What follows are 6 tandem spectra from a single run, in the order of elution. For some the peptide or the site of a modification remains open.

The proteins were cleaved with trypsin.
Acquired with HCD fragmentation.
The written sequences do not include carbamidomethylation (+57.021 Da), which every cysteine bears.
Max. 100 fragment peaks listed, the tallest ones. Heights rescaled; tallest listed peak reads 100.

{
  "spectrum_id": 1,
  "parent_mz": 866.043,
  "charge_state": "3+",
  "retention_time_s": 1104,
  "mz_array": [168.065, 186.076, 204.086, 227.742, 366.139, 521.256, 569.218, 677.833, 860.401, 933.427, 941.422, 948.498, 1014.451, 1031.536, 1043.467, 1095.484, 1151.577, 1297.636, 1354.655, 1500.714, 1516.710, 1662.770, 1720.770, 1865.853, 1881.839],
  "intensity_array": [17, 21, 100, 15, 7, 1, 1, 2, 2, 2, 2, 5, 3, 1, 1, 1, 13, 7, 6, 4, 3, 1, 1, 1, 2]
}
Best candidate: no reliable match
Measured neutral mass: 2595.107 Da

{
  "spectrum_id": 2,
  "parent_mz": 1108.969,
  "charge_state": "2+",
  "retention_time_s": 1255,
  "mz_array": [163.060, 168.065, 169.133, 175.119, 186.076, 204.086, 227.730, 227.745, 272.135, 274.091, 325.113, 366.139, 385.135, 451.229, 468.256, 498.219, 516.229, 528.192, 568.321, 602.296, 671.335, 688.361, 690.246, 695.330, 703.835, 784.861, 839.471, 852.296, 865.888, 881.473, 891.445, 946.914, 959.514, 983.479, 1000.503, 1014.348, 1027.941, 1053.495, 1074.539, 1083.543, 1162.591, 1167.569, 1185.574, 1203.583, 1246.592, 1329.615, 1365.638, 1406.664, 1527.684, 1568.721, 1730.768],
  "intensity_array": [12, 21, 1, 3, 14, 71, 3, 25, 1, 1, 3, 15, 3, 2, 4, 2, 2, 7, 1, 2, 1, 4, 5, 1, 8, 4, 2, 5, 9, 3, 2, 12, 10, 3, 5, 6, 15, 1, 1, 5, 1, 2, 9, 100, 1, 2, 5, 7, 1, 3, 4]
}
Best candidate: EDGTLPVN(HexNAc2Hex5)R
How sure: high
Modified residues: an N-glycan of composition HexNAc2Hex5 on N8
Share of listed intensity explained: 69%
Backbone bonds with an ion: 2 of 8
Measured neutral mass: 2215.923 Da
Fragment assignments:
m/z 175.119: y1
m/z 516.229: b5
m/z 272.135: y2-NH3
m/z 468.256: y4-NH3
m/z 385.135: b4-H2O
m/z 498.219: b5-H2O
m/z 168.065: ox HexNAc-2H2O
m/z 186.076: ox HexNAc-H2O
m/z 204.086: ox HexNAc
m/z 366.139: ox HexHexNAc
m/z 528.192: ox Hex2HexNAc
m/z 602.296: Y1++
m/z 703.835: Y2++
m/z 784.861: Y3++
m/z 865.888: Y4++
m/z 946.914: Y5++
m/z 1000.503: Y0
m/z 1203.583: Y1
m/z 1406.664: Y2
m/z 1568.721: Y3
m/z 1730.768: Y4

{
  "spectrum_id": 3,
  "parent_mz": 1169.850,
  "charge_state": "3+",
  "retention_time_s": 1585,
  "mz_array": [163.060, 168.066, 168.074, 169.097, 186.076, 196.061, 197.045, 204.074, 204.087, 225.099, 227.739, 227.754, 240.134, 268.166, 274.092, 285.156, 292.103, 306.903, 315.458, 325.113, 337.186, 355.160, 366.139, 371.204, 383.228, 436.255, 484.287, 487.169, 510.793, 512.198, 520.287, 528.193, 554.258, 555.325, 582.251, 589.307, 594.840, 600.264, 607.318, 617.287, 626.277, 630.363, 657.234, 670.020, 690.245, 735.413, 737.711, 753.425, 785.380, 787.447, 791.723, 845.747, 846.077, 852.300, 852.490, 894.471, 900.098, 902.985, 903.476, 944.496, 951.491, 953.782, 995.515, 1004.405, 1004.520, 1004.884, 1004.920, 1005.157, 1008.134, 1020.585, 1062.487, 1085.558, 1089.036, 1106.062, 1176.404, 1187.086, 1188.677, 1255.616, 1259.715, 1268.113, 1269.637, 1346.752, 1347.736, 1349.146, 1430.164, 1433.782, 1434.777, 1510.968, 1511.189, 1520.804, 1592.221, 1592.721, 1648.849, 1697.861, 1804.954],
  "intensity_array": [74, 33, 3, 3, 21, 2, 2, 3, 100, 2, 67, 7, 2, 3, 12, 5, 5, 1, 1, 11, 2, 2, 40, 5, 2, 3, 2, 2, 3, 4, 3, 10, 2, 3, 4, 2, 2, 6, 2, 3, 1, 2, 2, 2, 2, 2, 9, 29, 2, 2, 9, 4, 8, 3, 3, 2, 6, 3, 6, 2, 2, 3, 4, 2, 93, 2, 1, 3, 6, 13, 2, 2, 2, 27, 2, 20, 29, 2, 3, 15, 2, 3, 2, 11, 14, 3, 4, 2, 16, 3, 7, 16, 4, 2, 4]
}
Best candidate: GNLSSSAPAPAVPTALHSK plus an N-glycan near 1703 Da; its composition is open
How sure: high
Measured neutral mass: 3506.528 Da
Fragment assignments:
m/z 371.204: y3
m/z 484.287: y4
m/z 555.325: y5
m/z 753.425: y7
m/z 852.490: y8
m/z 1020.585: y10
m/z 510.793: y10++
m/z 1188.677: y12
m/z 594.840: y12++
m/z 1259.715: y13
m/z 630.363: y13++
m/z 1346.752: y14
m/z 1433.782: y15
m/z 1520.804: y16
m/z 285.156: b3
m/z 617.287: b7
m/z 785.380: b9
m/z 1434.777: b16
m/z 735.413: y7-H2O
m/z 355.160: b4-NH3
m/z 600.264: b7-NH3
m/z 168.066: ox HexNAc-2H2O
m/z 186.076: ox HexNAc-H2O
m/z 204.087: ox HexNAc
m/z 366.139: ox HexHexNAc
m/z 528.193: ox Hex2HexNAc
m/z 670.020: Y1+++
m/z 737.711: Y2+++
m/z 791.723: Y3+++
m/z 845.747: Y4+++
m/z 902.985: Y0++
m/z 1004.520: Y1++
m/z 1106.062: Y2++
m/z 1187.086: Y3++
m/z 1268.113: Y4++
m/z 1349.146: Y5++
m/z 1804.954: Y0
m/z 169.097: internal-AP
m/z 225.099: internal-HS
m/z 240.134: internal-APA
m/z 268.166: internal-PAV
m/z 337.186: internal-APAP
m/z 383.228: internal-PTAL
m/z 436.255: internal-PAPAV
m/z 520.287: internal-PTALH
m/z 607.318: internal-PTALHS
m/z 846.077: Y4+++ M+1

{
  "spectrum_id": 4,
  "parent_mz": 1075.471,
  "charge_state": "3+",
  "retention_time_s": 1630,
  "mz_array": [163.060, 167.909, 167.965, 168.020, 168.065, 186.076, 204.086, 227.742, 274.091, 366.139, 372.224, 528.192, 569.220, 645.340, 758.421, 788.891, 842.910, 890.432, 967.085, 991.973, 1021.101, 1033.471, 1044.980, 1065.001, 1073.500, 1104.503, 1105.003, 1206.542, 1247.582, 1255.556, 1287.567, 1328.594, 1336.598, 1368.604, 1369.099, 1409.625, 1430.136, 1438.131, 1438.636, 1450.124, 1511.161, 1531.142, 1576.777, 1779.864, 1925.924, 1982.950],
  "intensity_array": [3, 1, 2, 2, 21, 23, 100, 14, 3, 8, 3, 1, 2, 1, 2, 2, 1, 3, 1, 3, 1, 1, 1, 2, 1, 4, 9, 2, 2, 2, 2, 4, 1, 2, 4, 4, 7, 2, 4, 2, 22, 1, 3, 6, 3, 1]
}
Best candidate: KN(HexNAc5Hex3Fuc1)STLCDLCIGPAK
How sure: high
Modified residues: an N-glycan of composition HexNAc5Hex3Fuc1 on N2
Share of listed intensity explained: 64%
Backbone bonds with an ion: 4 of 13
Measured neutral mass: 3223.391 Da
Fragment assignments:
m/z 372.224: y4
m/z 645.340: y6
m/z 758.421: y7
m/z 1033.471: y9
m/z 168.065: ox HexNAc-2H2O
m/z 186.076: ox HexNAc-H2O
m/z 204.086: ox HexNAc
m/z 366.139: ox HexHexNAc
m/z 528.192: ox Hex2HexNAc
m/z 788.891: Y0++
m/z 890.432: Y1++
m/z 991.973: Y2++
m/z 1065.001: Y2+Fuc++
m/z 1576.777: Y0
m/z 1779.864: Y1
m/z 1925.924: Y1+Fuc
m/z 1982.950: Y2

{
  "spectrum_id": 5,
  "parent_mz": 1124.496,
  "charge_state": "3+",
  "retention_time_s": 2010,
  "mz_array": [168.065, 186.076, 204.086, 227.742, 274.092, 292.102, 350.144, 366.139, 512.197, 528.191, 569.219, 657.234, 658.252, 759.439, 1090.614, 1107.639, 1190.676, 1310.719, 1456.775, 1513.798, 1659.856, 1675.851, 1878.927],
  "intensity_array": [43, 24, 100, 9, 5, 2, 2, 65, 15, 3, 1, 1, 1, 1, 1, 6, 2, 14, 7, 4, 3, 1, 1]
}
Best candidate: not identified
Measured neutral mass: 3370.466 Da

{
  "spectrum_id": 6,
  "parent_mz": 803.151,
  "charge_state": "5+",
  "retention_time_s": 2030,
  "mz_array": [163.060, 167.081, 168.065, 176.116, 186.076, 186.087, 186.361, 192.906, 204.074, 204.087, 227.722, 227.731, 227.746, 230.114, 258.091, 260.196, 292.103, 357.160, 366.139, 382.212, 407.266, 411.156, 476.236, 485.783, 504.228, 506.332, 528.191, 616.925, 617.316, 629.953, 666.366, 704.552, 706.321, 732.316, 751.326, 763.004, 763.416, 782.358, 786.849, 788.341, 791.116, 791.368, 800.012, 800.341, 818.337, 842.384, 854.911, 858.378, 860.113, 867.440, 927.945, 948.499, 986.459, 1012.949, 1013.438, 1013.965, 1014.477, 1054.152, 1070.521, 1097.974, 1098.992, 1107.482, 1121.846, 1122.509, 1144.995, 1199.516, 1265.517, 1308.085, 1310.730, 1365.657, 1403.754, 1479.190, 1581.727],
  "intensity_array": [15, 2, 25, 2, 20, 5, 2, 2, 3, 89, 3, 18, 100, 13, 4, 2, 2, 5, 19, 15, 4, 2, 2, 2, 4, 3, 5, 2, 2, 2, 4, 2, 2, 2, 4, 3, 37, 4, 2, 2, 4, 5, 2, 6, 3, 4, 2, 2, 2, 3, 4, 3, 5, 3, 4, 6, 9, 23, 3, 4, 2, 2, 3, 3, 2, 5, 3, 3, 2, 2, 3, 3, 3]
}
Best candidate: TQLGN(HexNAc2Hex4)CSGIGDPTHYGYSTGQPCVFIK
How sure: high
Modified residues: an N-glycan of composition HexNAc2Hex4 on N5
Share of listed intensity explained: 56%
Backbone bonds with an ion: 11 of 26
Measured neutral mass: 4010.719 Da
Fragment assignments:
m/z 260.196: y2
m/z 407.266: y3
m/z 506.332: y4
m/z 666.366: y5
m/z 763.416: y6
m/z 382.212: y6++
m/z 948.499: y8
m/z 927.945: y16++
m/z 1013.965: y18++
m/z 1070.521: y19++
m/z 1308.085: y24++
m/z 230.114: b2
m/z 818.337: b8
m/z 1097.974: b21++
m/z 800.341: b8-H2O
m/z 168.065: ox HexNAc-2H2O
m/z 186.076: ox HexNAc-H2O
m/z 204.087: ox HexNAc
m/z 366.139: ox HexHexNAc
m/z 528.191: ox Hex2HexNAc
m/z 986.459: Y0+++
m/z 1054.152: Y1+++
m/z 1121.846: Y2+++
m/z 1479.190: Y0++
m/z 186.087: internal-GQ
m/z 258.091: internal-PC
m/z 357.160: internal-PCV
m/z 504.228: internal-PCVF